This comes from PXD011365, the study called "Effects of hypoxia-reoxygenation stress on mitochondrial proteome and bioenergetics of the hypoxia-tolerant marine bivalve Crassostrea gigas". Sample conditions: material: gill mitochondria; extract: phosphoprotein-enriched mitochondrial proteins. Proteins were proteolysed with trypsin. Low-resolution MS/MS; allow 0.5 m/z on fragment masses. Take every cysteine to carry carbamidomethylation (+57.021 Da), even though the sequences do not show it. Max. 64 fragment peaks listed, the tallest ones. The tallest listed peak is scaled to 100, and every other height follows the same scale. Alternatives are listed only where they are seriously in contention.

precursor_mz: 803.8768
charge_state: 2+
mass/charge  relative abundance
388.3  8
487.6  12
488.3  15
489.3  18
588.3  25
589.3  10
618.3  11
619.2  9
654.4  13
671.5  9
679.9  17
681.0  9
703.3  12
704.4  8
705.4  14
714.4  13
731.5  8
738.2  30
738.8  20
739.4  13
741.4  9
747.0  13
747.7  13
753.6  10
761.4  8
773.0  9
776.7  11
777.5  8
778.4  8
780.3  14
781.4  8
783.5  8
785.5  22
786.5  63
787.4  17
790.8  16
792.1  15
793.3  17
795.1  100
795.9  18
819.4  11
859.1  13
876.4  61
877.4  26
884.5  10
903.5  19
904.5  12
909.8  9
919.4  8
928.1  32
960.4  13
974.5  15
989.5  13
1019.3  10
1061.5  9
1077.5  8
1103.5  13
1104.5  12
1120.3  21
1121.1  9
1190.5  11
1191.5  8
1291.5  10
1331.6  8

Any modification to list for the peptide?
No reportable modification.

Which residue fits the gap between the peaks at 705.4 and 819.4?
Measured gap 114.0 versus residue mass 114.0: a match to asparagine (N).

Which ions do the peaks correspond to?
y4 = 489.3, y5 or b6 = 618.3, a7 = 703.3, y6 = 705.4, b7 = 731.5, y14(2+) = 738.2, p-H2O(2+) = 795.1, y7 = 819.4, y8 = 876.4, y8+i = 877.4, y9 or b10 = 989.5, y10 = 1103.5, y10+i = 1104.5, y11 = 1190.5, y11+i = 1191.5, y12 = 1291.5

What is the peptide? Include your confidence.
MPSTSNLGNSESLNR - secure

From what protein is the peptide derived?
Rap guanine nucleotide exchange factor 2 (A0A8W8MXJ8), residues 805 to 819 (shared; other genes: 2).